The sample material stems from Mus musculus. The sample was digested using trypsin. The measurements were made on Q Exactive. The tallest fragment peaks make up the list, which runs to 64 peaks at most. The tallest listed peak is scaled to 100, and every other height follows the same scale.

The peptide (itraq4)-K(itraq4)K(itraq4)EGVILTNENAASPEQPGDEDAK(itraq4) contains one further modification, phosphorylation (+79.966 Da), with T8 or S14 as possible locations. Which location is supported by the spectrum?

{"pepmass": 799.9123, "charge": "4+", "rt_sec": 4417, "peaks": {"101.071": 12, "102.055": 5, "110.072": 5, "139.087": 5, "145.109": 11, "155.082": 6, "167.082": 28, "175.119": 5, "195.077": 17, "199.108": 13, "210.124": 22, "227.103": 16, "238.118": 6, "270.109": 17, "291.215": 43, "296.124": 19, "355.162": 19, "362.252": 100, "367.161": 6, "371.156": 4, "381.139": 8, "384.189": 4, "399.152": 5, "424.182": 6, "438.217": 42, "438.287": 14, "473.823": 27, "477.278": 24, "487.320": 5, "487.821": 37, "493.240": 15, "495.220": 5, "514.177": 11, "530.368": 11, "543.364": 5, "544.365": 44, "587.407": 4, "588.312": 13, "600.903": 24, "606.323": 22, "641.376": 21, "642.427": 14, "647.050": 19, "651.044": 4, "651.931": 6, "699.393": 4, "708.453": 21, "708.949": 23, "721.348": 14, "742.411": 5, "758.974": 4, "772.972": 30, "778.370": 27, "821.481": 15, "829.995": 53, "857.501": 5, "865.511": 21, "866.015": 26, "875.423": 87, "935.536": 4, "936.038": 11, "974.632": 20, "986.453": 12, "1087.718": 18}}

The assignment to S14 agrees with b10^2 at 772.972, b11^2 at 829.995 and b12^2 at 865.511, while the assignment to T8 does not. Site assignment: S14 ((itraq4)-K(itraq4)K(itraq4)EGVILTNENAAS(ph)PEQPGDEDAK(itraq4)).

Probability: 99%
Labelled peaks: Imm-Q at 101.07, Imm-E at 102.06, cleaved tag at 145.11, int. PG at 155.08, int. PE-CO at 199.11, int. PE at 227.10, int. PGD at 270.11, y1 at 291.22, int. PEQ at 355.16, y2 at 362.25, int. PGDE at 399.15, y7^2 at 438.22, b4^2 at 438.29, y3 at 477.28, b5^2 at 487.82, y8-H2O^2 at 493.24, int. PGDED at 514.18, b6^2 at 544.37, y4-H2O at 588.31, b7^2 at 600.90, y4 at 606.32, b8-H2O^2 at 642.43, b9^2 at 708.45, b9^2 M+1 at 708.95, y5 at 721.35, b10^2 at 772.97, y6 at 778.37, b11-NH3^2 at 821.48, b11^2 at 830.00, b12^2 at 865.51, b12^2 M+1 at 866.02, y7 at 875.42, b14-H3PO4^2 at 935.54, b5 at 974.63, y8-NH3 at 986.45, b6 at 1087.72